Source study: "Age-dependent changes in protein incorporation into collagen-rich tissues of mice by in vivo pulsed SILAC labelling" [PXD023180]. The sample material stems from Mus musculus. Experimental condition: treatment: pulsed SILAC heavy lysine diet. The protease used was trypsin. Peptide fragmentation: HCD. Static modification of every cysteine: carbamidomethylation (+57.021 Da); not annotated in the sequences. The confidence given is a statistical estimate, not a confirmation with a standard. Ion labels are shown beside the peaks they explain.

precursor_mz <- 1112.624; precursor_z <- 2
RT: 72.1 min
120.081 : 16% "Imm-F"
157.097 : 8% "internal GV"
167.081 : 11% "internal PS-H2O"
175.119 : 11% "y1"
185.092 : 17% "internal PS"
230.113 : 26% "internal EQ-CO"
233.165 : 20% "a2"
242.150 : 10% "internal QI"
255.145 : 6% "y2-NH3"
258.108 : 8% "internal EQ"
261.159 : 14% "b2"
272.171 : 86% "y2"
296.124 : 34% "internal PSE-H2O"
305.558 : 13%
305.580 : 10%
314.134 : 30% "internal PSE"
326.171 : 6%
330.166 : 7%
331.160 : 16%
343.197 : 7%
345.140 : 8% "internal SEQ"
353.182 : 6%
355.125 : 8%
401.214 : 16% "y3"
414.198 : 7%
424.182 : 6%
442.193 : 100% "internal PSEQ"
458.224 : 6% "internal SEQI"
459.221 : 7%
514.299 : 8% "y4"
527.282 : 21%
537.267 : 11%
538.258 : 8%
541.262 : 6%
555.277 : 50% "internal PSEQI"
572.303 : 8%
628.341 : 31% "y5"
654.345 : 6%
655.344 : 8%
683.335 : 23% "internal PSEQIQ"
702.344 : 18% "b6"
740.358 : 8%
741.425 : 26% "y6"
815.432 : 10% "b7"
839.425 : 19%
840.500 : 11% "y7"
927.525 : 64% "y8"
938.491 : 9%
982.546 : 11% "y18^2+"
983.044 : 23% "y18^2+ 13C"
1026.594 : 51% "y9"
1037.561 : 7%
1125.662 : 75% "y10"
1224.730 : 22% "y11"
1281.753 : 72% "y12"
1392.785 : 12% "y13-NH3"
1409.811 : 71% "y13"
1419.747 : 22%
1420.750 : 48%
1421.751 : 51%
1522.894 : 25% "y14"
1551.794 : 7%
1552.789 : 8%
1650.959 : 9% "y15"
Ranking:
- FLPSEQIQGVVVSVINLEPR: very strong, 99%
Mods: none
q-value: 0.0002
Organism: Mus musculus